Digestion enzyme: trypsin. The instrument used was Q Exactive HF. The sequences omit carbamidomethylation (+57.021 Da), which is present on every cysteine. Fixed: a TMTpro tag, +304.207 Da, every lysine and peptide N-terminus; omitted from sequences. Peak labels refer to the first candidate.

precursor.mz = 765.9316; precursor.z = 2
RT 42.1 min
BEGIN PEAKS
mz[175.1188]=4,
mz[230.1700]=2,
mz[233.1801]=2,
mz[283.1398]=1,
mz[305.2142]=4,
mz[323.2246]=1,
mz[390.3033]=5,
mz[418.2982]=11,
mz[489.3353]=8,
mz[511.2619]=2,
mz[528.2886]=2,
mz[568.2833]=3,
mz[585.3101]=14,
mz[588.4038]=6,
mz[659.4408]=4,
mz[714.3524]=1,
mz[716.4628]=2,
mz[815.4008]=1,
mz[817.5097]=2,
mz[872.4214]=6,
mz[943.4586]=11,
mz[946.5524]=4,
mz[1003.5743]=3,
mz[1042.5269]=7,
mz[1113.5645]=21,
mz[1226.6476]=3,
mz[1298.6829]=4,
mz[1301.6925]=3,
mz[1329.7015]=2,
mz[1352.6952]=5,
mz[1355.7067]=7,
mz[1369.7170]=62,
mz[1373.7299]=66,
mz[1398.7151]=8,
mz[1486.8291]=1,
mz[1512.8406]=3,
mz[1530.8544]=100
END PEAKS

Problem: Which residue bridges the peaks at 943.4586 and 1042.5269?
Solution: Observed difference: 99.0683. Matching residue: valine (V). Residue mass: 99.0684.

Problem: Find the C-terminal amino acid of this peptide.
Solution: Arginine, symbol R.

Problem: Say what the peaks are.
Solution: y1 +R at 175.1188 | y5 at 528.2886 | y6 +G at 585.3101 | y7 +E at 714.3524 | y8 +T at 815.4008 | y9 +G at 872.4214 | y10 +A at 943.4586 | y11 +V at 1042.5269 | y12 +A at 1113.5645 | b1 +I at 418.2982 | b2 +A at 489.3353 | b3 +V at 588.4038 | b4 +A at 659.4408 | b5 +G at 716.4628 | b6 +T at 817.5097 | b7 +E at 946.5524 | b8 +G at 1003.5743 | y5-NH3 at 511.2619 | y6-NH3 at 568.2833 | a1 at 390.3033 | prec at 1530.8544 | internal PGQ at 283.1398 | tag ion at 305.2142

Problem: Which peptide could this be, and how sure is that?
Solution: IAVAGTEGPGQAR (very high, 99%)

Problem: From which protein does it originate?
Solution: Protein bassoon (Bsn, O88778), residues 2505 to 2517.

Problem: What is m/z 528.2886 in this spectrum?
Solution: m/z 528.2886 is labelled y5, which refers to the last 5 residues (PGQAR), charge 1+.

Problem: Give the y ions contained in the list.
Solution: y1, y5, y6, y7, y8, y9, y10, y11 and y12.

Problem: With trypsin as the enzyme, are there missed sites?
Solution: Count: 0.